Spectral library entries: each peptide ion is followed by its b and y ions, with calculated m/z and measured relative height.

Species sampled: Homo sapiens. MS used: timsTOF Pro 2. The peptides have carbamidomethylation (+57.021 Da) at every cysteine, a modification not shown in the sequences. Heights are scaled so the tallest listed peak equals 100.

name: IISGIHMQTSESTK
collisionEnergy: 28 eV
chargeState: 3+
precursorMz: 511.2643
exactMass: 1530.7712
| M/Z | Height [%] | assignment |
| ----- | ----- | ----- |
| 335.193 | 40 | y3 |
| 464.235 | 23 | y4 |
| 524.740 | 66 | y9²⁺ |
| 551.267 | 23 | y5 |
| 609.793 | 22 | y11²⁺ |
| 652.315 | 10 | y6 |
| 653.309 | 100 | y12²⁺ |
| 709.851 | 59 | y13²⁺ |
| 780.373 | 24 | y7 |
| 911.414 | 19 | y8 |
| 1048.473 | 10 | y9 |
| 1218.578 | 11 | y11 |

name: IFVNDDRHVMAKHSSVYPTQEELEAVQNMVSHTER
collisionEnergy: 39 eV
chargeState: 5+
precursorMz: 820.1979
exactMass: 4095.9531
| M/Z | Height [%] | assignment |
| ----- | ----- | ----- |
| 261.160 | 13 | b2 |
| 405.209 | 51 | y3 |
| 430.208 | 100 | y7²⁺ |
| 474.271 | 100 | b4 |
| 499.246 | 32 | b8²⁺ |
| 542.268 | 45 | y4 |
| 614.301 | 31 | b10²⁺ |
| 629.300 | 13 | y5 |
| 636.312 | 16 | y11²⁺ |
| 700.833 | 44 | y12²⁺ |
| 728.369 | 60 | y6 |
| 973.452 | 16 | y8 |
| 1000.494 | 69 | b17²⁺ |
| 1049.020 | 56 | b18²⁺ |
| 1096.553 | 73 | b9 |
| 1099.544 | 95 | b19²⁺ |
| 1101.511 | 44 | y9 |
| 1131.029 | 71 | y19²⁺ |
| 1200.579 | 93 | y10 |
| 1227.594 | 73 | b10 |
| 1400.659 | 15 | y12 |

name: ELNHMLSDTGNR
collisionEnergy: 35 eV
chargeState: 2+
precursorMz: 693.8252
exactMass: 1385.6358
| M/Z | Height [%] | assignment |
| ----- | ----- | ----- |
| 357.177 | 48 | b3 |
| 447.231 | 59 | y4 |
| 494.236 | 28 | b4 |
| 562.258 | 29 | y5 |
| 625.276 | 28 | b5 |
| 649.290 | 43 | y6 |
| 762.374 | 52 | y7 |
| 893.415 | 100 | y8 |
| 1030.474 | 12 | y9 |

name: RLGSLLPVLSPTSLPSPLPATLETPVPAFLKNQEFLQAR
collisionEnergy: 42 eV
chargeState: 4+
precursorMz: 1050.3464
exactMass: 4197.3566
| M/Z | Height [%] | assignment |
| ----- | ----- | ----- |
| 320.711 | 19 | b6²⁺ |
| 327.214 | 14 | b3 |
| 369.237 | 42 | b7²⁺ |
| 374.215 | 6 | y3 |
| 475.313 | 39 | b9²⁺ |
| 487.299 | 5 | y4 |
| 518.829 | 23 | b10²⁺ |
| 527.330 | 12 | b5 |
| 567.307 | 14 | y9²⁺ |
| 567.356 | 35 | b11²⁺ |
| 617.880 | 35 | b12²⁺ |
| 623.849 | 11 | y10²⁺ |
| 634.367 | 12 | y5 |
| 640.414 | 69 | b6 |
| 661.396 | 32 | b13²⁺ |
| 717.938 | 19 | b14²⁺ |
| 737.467 | 5 | b7 |
| 763.410 | 23 | y6 |
| 781.428 | 11 | y13²⁺ |
| 809.980 | 13 | b16²⁺ |
| 836.535 | 59 | b8 |
| 879.489 | 43 | y15²⁺ |
| 891.468 | 21 | y7 |
| 915.048 | 28 | b18²⁺ |
| 930.012 | 25 | y16²⁺ |
| 949.619 | 44 | b9 |
| 994.534 | 27 | y17²⁺ |
| 999.093 | 25 | b20²⁺ |
| 1005.511 | 10 | y8 |
| 1036.651 | 64 | b10 |
| 1051.076 | 27 | y18²⁺ |
| 1101.599 | 14 | y19²⁺ |
| 1106.159 | 12 | b22²⁺ |
| 1133.606 | 19 | y9 |
| 1137.118 | 34 | y20²⁺ |
| 1185.644 | 43 | y21²⁺ |
| 1234.752 | 13 | b12 |
| 1242.187 | 25 | y22²⁺ |
| 1290.713 | 29 | y23²⁺ |
| 1321.784 | 15 | b13 |
| 1334.229 | 6 | y24²⁺ |
| 1382.755 | 100 | y25²⁺ |
| 1434.868 | 47 | b14 |
| 1439.297 | 19 | y26²⁺ |
| 1482.813 | 14 | y27²⁺ |
| 1531.921 | 5 | b15 |
| 1533.337 | 12 | y28²⁺ |
| 1533.386 | 12 | b30²⁺ |
| 1561.849 | 13 | y13 |
| 1581.864 | 34 | y29²⁺ |
| 1618.953 | 17 | b16 |

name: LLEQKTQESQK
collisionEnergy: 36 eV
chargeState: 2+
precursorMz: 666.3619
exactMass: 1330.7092
| M/Z | Height [%] | assignment |
| ----- | ----- | ----- |
| 356.218 | 29 | b3 |
| 362.203 | 11 | y3 |
| 484.277 | 24 | b4 |
| 491.246 | 36 | y4 |
| 612.372 | 34 | b5 |
| 619.305 | 44 | y5 |
| 720.352 | 100 | y6 |
| 841.478 | 12 | b7 |
| 848.447 | 27 | y7 |
| 976.506 | 10 | y8 |
| 1105.548 | 12 | y9 |
| 1185.611 | 25 | b10 |

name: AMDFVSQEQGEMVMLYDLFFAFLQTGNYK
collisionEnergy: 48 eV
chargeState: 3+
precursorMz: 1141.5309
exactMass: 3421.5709
| M/Z | Height [%] | assignment |
| ----- | ----- | ----- |
| 310.176 | 61 | y2 |
| 318.112 | 42 | b3 |
| 424.219 | 100 | y3 |
| 465.180 | 46 | b4 |
| 481.241 | 62 | y4 |
| 564.249 | 29 | b5 |
| 582.288 | 81 | y5 |
| 651.281 | 30 | b6 |
| 668.340 | 30 | y11²⁺ |
| 710.347 | 27 | y6 |
| 779.339 | 73 | b7 |
| 823.431 | 15 | y7 |
| 908.382 | 25 | b8 |
| 1041.536 | 44 | y9 |
| 1188.605 | 30 | y10 |
| 1353.545 | 44 | b12 |
| 1563.784 | 13 | y13 |
| 1583.654 | 15 | b14 |

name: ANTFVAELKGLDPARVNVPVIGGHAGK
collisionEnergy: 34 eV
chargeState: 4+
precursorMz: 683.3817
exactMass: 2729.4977
| M/Z | Height [%] | assignment |
| ----- | ----- | ----- |
| 186.087 | 50 | b2 |
| 275.171 | 64 | y3 |
| 287.135 | 38 | b3 |
| 418.243 | 100 | y9²⁺ |
| 469.252 | 33 | y5 |
| 526.273 | 48 | y6 |
| 639.357 | 82 | y7 |
| 687.902 | 44 | y14²⁺ |
| 714.380 | 11 | b14²⁺ |
| 736.428 | 72 | y15²⁺ |
| 738.426 | 25 | y8 |
| 835.478 | 36 | y9 |
| 878.995 | 68 | y18²⁺ |
| 898.986 | 55 | b17²⁺ |
| 934.547 | 10 | y10 |
| 943.042 | 53 | y19²⁺ |
| 1064.105 | 50 | y21²⁺ |
| 1099.624 | 23 | y22²⁺ |
| 1149.158 | 40 | y23²⁺ |
| 1259.663 | 34 | b12 |

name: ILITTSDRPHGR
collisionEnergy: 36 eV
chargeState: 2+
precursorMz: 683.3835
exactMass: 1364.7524
| M/Z | Height [%] | assignment |
| ----- | ----- | ----- |
| 340.259 | 60 | b3 |
| 441.307 | 50 | b4 |
| 466.252 | 100 | y4 |
| 622.353 | 22 | y5 |
| 744.414 | 22 | b7 |
| 900.515 | 22 | b8 |
| 1134.627 | 44 | b10 |
| 1191.648 | 42 | b11 |

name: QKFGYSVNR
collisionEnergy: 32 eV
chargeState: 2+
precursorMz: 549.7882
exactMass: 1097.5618
| M/Z | Height [%] | assignment |
| ----- | ----- | ----- |
| 257.161 | 7 | b2 |
| 289.162 | 41 | y2 |
| 388.230 | 43 | y3 |
| 404.229 | 45 | b3 |
| 475.262 | 42 | y4 |
| 624.314 | 19 | b5 |
| 638.326 | 31 | y5 |
| 695.347 | 68 | y6 |
| 842.416 | 100 | y7 |
| 924.457 | 7 | b8 |
| 970.510 | 7 | y8 |

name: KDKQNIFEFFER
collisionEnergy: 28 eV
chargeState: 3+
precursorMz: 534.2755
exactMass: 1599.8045
| M/Z | Height [%] | assignment |
| ----- | ----- | ----- |
| 304.162 | 68 | y2 |
| 307.666 | 100 | b5²⁺ |
| 451.230 | 13 | y3 |
| 494.250 | 41 | y7²⁺ |
| 598.298 | 84 | y4 |
| 727.341 | 56 | y5 |
| 727.410 | 32 | b6 |
| 736.862 | 13 | y11²⁺ |
| 874.409 | 47 | y6 |
| 874.478 | 67 | b7 |
| 1101.536 | 18 | y8 |
| 1229.595 | 13 | y9 |

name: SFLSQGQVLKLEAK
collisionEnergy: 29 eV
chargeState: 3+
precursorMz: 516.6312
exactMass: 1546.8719
| M/Z | Height [%] | assignment |
| ----- | ----- | ----- |
| 218.150 | 45 | y2 |
| 235.108 | 11 | b2 |
| 348.192 | 52 | b3 |
| 460.277 | 71 | y4 |
| 464.795 | 71 | y8²⁺ |
| 493.306 | 29 | y9²⁺ |
| 557.335 | 58 | y10²⁺ |
| 563.282 | 55 | b5 |
| 588.372 | 60 | y5 |
| 600.851 | 100 | y11²⁺ |
| 601.351 | 61 | b11²⁺ |
| 620.304 | 83 | b6 |
| 657.393 | 36 | y12²⁺ |
| 701.456 | 44 | y6 |
| 800.524 | 81 | y7 |
| 928.583 | 22 | y8 |
| 985.604 | 49 | y9 |
| 1113.663 | 25 | y10 |
| 1201.694 | 38 | b11 |

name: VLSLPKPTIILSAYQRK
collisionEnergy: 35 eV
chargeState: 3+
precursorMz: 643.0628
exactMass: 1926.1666
| M/Z | Height [%] | assignment |
| ----- | ----- | ----- |
| 300.192 | 33 | b3 |
| 431.272 | 100 | y3 |
| 433.248 | 39 | y7²⁺ |
| 588.392 | 44 | b11²⁺ |
| 594.336 | 77 | y4 |
| 638.424 | 41 | b6 |
| 645.382 | 23 | y11²⁺ |
| 665.373 | 38 | y5 |
| 709.430 | 11 | y12²⁺ |
| 752.405 | 25 | y6 |
| 757.956 | 45 | y13²⁺ |
| 836.524 | 27 | b8 |
| 858.014 | 46 | y15²⁺ |
| 865.489 | 30 | y7 |
| 914.556 | 11 | y16²⁺ |
| 978.573 | 10 | y8 |
| 1062.692 | 10 | b10 |
| 1289.758 | 69 | y11 |

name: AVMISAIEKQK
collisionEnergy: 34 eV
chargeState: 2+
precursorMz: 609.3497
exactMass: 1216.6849
| M/Z | Height [%] | assignment |
| ----- | ----- | ----- |
| 275.171 | 30 | y2 |
| 302.153 | 13 | b3 |
| 403.266 | 58 | y3 |
| 415.237 | 13 | b4 |
| 532.309 | 100 | y4 |
| 573.307 | 31 | b6 |
| 645.393 | 8 | y5 |
| 716.430 | 29 | y6 |
| 803.462 | 81 | y7 |
| 916.546 | 34 | y8 |
| 1047.587 | 23 | y9 |
| 1146.655 | 36 | y10 |